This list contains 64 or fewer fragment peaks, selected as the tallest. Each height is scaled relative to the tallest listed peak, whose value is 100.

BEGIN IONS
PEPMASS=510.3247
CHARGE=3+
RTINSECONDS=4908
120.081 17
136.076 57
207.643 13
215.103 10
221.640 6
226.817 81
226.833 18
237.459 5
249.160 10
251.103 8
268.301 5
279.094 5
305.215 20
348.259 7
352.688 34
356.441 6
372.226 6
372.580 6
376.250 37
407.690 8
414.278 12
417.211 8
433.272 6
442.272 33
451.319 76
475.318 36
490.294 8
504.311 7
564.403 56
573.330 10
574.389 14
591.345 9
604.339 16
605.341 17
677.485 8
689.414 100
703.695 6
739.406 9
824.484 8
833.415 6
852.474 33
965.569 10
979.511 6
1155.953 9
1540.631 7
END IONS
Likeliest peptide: (tmtpro)-AVVDYLIK(tmtpro), probability 0.99
PTMs: a TMTpro tag on the N-terminus and a TMTpro tag on K8
Molecular formula: C60[13C]14H123N11[15N]4O18
Precursor mass error: +0.1 ppm
Share of listed intensity explained: 54%
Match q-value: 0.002
Explained peaks: 451.319 y1 +K(tmtpro); 564.403 y2 +I; 677.485 y3 +L; 376.250 b1 +(tmtpro)-A; 475.318 b2 +V; 574.389 b3 +V; 689.414 b4 +D; 852.474 b5 +Y; 965.569 b6 +L; 348.259 a1; 824.484 a5; 215.103 internal VD; 136.076 Imm-Y; 305.215 whole tag

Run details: Enzyme used for proteolysis: trypsin. Source instrument: Orbitrap Fusion Lumos.